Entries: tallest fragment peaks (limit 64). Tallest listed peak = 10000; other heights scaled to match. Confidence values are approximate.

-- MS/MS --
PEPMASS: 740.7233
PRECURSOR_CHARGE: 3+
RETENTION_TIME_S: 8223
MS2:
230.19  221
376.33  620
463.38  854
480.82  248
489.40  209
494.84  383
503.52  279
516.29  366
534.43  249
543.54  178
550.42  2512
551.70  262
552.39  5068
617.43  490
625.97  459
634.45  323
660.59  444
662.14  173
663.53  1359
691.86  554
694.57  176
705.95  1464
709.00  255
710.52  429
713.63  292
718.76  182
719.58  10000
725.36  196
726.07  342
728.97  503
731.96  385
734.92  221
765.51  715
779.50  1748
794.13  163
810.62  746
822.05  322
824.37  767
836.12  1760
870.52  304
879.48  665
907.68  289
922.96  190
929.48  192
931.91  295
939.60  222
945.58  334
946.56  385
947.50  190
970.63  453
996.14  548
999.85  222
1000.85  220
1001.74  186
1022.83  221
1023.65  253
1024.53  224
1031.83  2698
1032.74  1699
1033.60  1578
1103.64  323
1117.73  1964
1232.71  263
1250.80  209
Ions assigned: y1 +K[+229.1629] (376.33), y2 +S (463.38), y3 +S (550.42), y4 +L (663.53), y5 +F (810.62), y7 +FC[+57.0215] (1117.73), y13++ (945.58), b3 +[+229.1629]-TFR (634.45), b6++ +PQE (494.84), b7 +D (1103.64), b7++ (552.39), b8 +F (1250.80), b8++ (625.97), b9++ +C[+57.0215] (705.95), b10++ +F (779.50), b11++ +L (836.12), b12++ +S (879.48), b12-H2O++ (870.52)
Likeliest peptide: [+229.1629]-TFRPQEDFC[+57.0215]FLSSK[+229.1629]
Reliability: very strong, 99%
Chemical formula: C95[13C]8H156N22[15N]2O28S | Theoretical neutral mass: 2219.1451 Da | Error: +1.4 ppm | Bonds covered: 10 of 13 | Organism: Homo sapiens | Peptide ends: one end was not made by the enzyme

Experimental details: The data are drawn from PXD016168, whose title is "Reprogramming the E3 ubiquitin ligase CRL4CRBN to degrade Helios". Sample organism: Homo sapiens. Conditions of this sample: run type: fraction series; strain: Jurkat; material: cells; health: T-cell acute lymphoblastic leukemia cell line; time: 4 hours; tmt channels: vehicle (DMSO) x3, ALV1 1 µM, ALV2 1 µM; fraction: 16. Proteins were digested with trypsin. Precursors were fragmented using CID; instrument: Orbitrap Fusion Lumos. MS2 resolution: low (0.5 m/z tolerance).